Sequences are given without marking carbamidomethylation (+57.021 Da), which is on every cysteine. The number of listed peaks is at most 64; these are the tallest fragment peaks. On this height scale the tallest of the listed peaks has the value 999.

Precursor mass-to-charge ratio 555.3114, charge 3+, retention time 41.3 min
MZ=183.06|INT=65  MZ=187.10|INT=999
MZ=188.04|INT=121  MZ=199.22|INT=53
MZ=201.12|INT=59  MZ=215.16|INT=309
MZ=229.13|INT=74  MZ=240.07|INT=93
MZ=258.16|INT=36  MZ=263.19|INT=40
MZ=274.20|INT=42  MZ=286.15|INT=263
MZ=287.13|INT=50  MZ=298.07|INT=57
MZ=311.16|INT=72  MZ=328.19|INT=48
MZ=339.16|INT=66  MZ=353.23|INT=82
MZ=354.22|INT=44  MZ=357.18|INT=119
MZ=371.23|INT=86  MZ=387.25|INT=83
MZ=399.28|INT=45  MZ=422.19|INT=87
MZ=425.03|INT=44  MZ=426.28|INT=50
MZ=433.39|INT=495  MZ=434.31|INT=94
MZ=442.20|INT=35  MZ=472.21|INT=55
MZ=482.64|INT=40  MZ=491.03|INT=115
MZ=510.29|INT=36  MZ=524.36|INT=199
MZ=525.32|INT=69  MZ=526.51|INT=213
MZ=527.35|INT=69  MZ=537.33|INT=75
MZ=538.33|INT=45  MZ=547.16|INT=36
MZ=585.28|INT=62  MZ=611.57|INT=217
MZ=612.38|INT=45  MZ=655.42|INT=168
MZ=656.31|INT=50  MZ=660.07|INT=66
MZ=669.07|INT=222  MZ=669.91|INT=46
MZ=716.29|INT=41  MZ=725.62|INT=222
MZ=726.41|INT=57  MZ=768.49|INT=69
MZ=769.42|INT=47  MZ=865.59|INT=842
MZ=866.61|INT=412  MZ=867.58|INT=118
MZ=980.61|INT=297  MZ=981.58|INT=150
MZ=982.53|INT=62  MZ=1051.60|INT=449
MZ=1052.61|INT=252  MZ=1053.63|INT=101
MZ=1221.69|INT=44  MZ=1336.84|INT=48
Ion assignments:
* 274.20 = y2
* 387.25 = y3
* 524.36 = y4
* 655.42 = y5
* 768.49 = y6
* 865.59 = y7
* 433.39 = y7^2+
* 980.61 = y8
* 491.03 = y8^2+
* 1051.60 = y9
* 526.51 = y9^2+
* 1221.69 = y11
* 611.57 = y11^2+
* 1336.84 = y12
* 669.07 = y12^2+
* 725.62 = y13^2+
* 215.16 = b2
* 187.10 = a2
* 525.32 = y4 13C
* 656.31 = y5 13C
* 866.61 = y7 13C
* 981.58 = y8 13C
* 1052.61 = y9 13C
Best candidate: TIIDGIADPLMHLVR
Confidence in the match: 99%
Elemental formula: C74H126N20O21S | Theoretical neutral mass: 1662.9127 Da | Precursor mass error: -0.2 ppm | Bonds covered: 11 of 14

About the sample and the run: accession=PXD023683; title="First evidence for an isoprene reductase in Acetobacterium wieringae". Sample conditions: organism: enrichment culture (Acetobacterium wieringae and Comamonas sp.); material: cells; medium: H2/bicarbonate minimal medium; treatment: isoprene; time: 10 days. The protein sample was treated with trypsin for digestion. The measurements used Orbitrap Fusion Lumos as the mass spectrometer and HCD for fragmentation. Fragments were measured at unit resolution, so match them within 0.5 m/z.